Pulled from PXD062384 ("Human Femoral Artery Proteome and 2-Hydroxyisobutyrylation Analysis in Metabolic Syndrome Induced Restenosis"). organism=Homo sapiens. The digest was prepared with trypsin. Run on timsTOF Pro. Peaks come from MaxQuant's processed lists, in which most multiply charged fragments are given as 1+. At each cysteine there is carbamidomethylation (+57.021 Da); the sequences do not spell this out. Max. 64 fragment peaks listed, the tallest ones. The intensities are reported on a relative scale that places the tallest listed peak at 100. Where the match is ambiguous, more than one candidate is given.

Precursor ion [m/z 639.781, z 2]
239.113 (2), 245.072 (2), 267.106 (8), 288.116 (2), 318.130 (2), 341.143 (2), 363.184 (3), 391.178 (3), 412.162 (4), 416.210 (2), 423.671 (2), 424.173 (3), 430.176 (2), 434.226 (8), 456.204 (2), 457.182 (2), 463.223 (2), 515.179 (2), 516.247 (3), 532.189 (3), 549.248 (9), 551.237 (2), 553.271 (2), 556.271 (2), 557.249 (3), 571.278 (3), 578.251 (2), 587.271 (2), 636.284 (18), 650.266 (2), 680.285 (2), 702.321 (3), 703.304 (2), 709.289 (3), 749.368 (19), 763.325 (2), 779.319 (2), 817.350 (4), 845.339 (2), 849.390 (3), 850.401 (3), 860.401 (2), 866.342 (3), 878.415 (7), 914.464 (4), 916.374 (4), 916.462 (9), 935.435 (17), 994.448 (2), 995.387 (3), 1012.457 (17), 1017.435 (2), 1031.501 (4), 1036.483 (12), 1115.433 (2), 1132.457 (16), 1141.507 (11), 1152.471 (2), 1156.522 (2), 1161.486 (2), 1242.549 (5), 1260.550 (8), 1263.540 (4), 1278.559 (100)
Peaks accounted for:
363.184 y3
434.226 y4
571.278 y5
702.321 y6
849.390 y7
1012.457 y8
1141.507 y9
267.106 b2
430.176 b3
845.339 b6
916.374 b7
1017.435 b8
1132.457 b9
416.210 y4-H2O
553.271 y5-H2O
994.448 y8-H2O
412.162 b3-H2O
239.113 a2
817.350 a6
1278.559 parent
Rank 1: HEYFMHATDK - confident
Formula: C57H79N15O17S
Calculated monoisotopic mass: 1277.5499 Da
Organism: Homo sapiens
Stretches of unproven order: none